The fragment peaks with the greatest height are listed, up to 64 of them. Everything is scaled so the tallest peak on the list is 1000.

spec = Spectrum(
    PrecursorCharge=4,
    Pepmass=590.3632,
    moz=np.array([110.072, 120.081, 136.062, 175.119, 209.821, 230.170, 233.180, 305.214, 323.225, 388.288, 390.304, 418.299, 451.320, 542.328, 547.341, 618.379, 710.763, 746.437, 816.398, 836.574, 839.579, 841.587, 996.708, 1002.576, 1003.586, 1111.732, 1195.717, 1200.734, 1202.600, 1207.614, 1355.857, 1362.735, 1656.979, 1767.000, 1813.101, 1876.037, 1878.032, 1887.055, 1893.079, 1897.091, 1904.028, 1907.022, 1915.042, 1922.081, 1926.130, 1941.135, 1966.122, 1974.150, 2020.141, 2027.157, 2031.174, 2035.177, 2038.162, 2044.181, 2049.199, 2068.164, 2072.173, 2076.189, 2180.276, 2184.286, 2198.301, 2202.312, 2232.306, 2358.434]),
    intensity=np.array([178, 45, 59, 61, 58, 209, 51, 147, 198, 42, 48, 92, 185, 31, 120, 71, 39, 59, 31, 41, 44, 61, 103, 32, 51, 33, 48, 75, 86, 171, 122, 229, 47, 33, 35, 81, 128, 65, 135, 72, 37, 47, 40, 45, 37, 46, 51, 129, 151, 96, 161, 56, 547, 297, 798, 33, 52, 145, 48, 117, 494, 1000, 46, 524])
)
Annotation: y1 +K[+304.2071] (451.32), y3 +LK[+304.2071] (996.71), y4 +D (1111.73), y6 +PF (1355.86), y11 (1941.14), b1 +[+304.2071]-L (418.30), b2 +E (547.34), b3 +A (618.38), b4 +Q (746.44), b6 +TR (1003.59), b9 +PFD (1362.74), a1 (390.30), precursor (2358.43), immonium F (120.08), whole tag (305.21)
Interpretation: [+304.2071]-LEAQTRPFDLK[+304.2071]K[+304.2071]
P(correct): 90%
Elemental formula: C89[13C]21H183N21[15N]6O28; Intensity explained: 22%; Bonds covered: 8 of 11; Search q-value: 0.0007; From protein: Myosin-7 (MYH7, P12883); Precursor neutral mass: 2357.424 Da

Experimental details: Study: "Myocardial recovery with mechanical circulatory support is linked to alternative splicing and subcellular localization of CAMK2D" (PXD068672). The biological source of the sample is Homo sapiens. The sample: material: left ventricular myocardium. Peptides were produced with trypsin as the protease. Data were collected on Q Exactive HF-X. These are deconvoluted peaks, so an ion of higher charge, the precursor included, can appear at its 1+ m/z.